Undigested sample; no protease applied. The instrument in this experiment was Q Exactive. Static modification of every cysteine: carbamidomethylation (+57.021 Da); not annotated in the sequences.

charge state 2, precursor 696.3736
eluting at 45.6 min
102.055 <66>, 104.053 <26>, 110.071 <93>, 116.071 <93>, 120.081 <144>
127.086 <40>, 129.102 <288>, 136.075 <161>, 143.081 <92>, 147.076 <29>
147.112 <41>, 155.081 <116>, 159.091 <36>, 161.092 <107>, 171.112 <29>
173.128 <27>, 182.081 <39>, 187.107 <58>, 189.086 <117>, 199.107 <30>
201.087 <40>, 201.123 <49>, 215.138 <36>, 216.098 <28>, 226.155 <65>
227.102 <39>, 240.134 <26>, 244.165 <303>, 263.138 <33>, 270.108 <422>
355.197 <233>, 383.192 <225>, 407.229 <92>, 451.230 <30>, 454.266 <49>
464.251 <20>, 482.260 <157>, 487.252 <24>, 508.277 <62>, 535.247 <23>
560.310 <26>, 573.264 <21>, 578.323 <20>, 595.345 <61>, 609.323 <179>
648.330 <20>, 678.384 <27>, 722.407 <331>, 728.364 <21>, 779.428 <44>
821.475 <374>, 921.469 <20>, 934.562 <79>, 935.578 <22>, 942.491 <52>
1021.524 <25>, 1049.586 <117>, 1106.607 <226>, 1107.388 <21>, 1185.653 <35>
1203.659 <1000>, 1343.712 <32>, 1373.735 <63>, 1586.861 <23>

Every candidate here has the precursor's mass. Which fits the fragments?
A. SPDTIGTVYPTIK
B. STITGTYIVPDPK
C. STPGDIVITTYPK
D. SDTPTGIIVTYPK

C; STPGDIVITTYPK. Matches among the b and y ions: 2 for A, 4 for B, 12 for C and 5 for D.

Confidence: 99%
Peak annotations: int(PG-CO) (127.09), y1-H2O (129.10), immonium Y (136.08), y1 (147.11), int(PG) (155.08), a2 (161.09), int(TP-CO) (171.11), b2 (189.09), int(TP) (199.11), int(IT) (215.14), y2-H2O (226.16), y2 (244.17), int(PGD) (270.11), int(PGDI) (383.19), y3 (407.23), int(PGDIV) (482.26), y4 (508.28), int(PGDIVI) (595.35), y5 (609.32), y6 (722.41), y7 (821.48), y8 (934.56), y9 (1049.59), y10 (1106.61), y11-H2O (1185.65), y11 (1203.66)